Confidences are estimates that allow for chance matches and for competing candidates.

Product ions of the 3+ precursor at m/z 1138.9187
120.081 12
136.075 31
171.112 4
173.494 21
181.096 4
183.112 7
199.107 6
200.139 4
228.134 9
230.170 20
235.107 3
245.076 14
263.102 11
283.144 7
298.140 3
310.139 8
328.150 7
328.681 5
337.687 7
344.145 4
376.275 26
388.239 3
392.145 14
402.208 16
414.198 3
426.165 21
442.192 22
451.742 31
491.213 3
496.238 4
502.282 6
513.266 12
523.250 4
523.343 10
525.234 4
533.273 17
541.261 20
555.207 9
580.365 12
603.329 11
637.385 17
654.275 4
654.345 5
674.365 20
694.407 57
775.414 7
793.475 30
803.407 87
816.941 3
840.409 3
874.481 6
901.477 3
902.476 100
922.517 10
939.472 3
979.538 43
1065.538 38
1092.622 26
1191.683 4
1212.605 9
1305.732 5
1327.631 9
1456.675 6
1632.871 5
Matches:
  (tmt)-ASNTAEVYFDEVQVPTENVLGEVGGGFK(tmt) (confidence 0.99)
Modified residues: a TMT 6/10/11-plex tag on the N-terminus and a TMT 6/10/11-plex tag on K28
Chemical formula: C147[13C]8H238N34[15N]2O50
Calculated mass: 3413.7397 Da
Precursor mass error: -1.6 ppm
Explained intensity: 84%
Bond coverage: 22 of 27
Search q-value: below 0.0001
Organism: Sus scrofa
Order taken from the database: A1-S2, V12-V14, P15-E17
What each peak is: [(376.275, "y1"), (523.343, "y2"), (580.365, "y3"), (637.385, "y4"), (694.407, "y5"), (793.475, "y6"), (922.517, "y7"), (979.538, "y8"), (1092.622, "y9"), (1191.683, "y10"), (1305.732, "y11"), (1632.871, "y14"), (816.941, "y14²⁺"), (388.239, "b2"), (502.282, "b3"), (603.329, "b4"), (674.365, "b5"), (803.407, "b6"), (902.476, "b7"), (1065.538, "b8"), (1212.605, "b9"), (1327.631, "b10"), (1456.675, "b11"), (775.414, "a6"), (874.481, "a7"), (171.112, "internal LG"), (181.096, "internal PT-H2O"), (199.107, "internal PT"), (200.139, "internal VQ-CO"), (228.134, "internal VQ"), (235.107, "internal FD-CO"), (245.076, "internal DE"), (263.102, "internal FD"), (310.139, "internal PTE-H2O"), (328.150, "internal PTE"), (344.145, "internal DEV"), (392.145, "internal FDE"), (426.165, "internal YFD"), (442.192, "internal PTEN"), (491.213, "internal FDEV"), (525.234, "internal VYFD"), (541.261, "internal PTENV"), (555.207, "internal YFDE"), (654.345, "internal PTENVL"), (120.081, "imm F"), (136.075, "imm Y"), (230.170, "cleaved tag")]

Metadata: Organism: Sus scrofa domesticus. Sample conditions: strain: Large White; material: myocardial tissue. For digestion, trypsin was used. Which instrument and fragmentation? Orbitrap Fusion and HCD.